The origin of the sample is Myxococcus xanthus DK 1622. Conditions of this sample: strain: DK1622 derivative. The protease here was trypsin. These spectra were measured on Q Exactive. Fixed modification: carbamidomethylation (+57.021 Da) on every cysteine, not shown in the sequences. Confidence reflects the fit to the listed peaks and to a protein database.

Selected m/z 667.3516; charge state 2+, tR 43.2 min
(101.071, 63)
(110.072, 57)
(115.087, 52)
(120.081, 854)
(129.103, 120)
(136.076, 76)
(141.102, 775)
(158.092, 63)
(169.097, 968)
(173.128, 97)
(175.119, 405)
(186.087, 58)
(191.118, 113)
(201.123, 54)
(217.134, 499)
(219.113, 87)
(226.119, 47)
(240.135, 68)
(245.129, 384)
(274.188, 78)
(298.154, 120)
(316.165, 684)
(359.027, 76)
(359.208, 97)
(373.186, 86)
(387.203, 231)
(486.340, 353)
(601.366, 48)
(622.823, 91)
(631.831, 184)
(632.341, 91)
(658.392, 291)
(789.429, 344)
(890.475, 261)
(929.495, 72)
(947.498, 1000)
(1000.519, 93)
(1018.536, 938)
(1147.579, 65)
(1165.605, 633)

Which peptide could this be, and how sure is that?
APFAGTMGDVLVR - firm

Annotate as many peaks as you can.
120.081 -> immonium F; 141.102 -> a2; 158.092 -> y1-NH3; 169.097 -> b2; 175.119 -> y1; 191.118 -> int(FA-CO); 217.134 -> int(PF-CO); 219.113 -> int(FA); 245.129 -> int(PF); 274.188 -> y2; 298.154 -> b3-H2O; 316.165 -> b3; 359.208 -> a4; 373.186 -> int(PFAG); 387.203 -> b4; 486.340 -> y4; 601.366 -> y5; 622.823 -> y12-H2O++; 631.831 -> y12++; 658.392 -> y6; 789.429 -> y7; 890.475 -> y8; 929.495 -> y9-H2O; 947.498 -> y9; 1000.519 -> y10-H2O; 1018.536 -> y10; 1165.605 -> y11

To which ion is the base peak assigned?
mz=947.498; ion=y9; description=the last 9 residues (GTMGDVLVR), charge 1+

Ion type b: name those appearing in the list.
b2, b3 and b4.

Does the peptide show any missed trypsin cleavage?
The peptide contains none.